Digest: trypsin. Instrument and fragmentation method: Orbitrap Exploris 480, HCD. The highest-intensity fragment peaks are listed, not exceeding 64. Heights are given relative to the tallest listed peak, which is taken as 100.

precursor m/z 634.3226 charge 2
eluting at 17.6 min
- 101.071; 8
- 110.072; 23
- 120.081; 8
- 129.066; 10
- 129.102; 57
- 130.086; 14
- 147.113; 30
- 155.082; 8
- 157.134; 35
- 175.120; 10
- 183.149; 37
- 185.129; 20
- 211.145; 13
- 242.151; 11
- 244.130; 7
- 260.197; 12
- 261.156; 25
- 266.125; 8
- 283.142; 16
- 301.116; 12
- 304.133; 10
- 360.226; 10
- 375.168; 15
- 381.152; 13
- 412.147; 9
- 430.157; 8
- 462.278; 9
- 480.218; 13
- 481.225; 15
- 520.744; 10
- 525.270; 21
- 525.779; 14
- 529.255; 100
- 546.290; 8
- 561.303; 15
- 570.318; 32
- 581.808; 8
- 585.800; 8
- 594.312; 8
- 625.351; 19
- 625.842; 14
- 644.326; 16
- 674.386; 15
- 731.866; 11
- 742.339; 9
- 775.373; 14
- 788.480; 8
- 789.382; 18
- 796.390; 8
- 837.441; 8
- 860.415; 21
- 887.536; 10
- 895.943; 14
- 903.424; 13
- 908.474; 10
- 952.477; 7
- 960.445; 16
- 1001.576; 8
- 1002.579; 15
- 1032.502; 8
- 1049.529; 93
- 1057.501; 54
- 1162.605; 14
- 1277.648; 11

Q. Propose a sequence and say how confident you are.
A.
* PLPGQMGFHQR - very high

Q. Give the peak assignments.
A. Imm-Q = 101.071, Imm-H = 110.072, Imm-F = 120.081, y1+ = 175.120, a2+ = 183.149, b2+ = 211.145, internal-PGQ = 283.142, y9-NH3++ = 520.744, y9++ = 529.255, y10++ = 585.800, y5+ = 644.326, y6+ = 775.373, y7+ = 903.424, y8+ = 960.445, y9+ = 1057.501

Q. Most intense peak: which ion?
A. m/z 529.255 is labelled y9++, which refers to the last 9 residues (PGQMGFHQR), charge 2+.

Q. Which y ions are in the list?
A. y1, y5, y6, y7, y8, y9 and y10.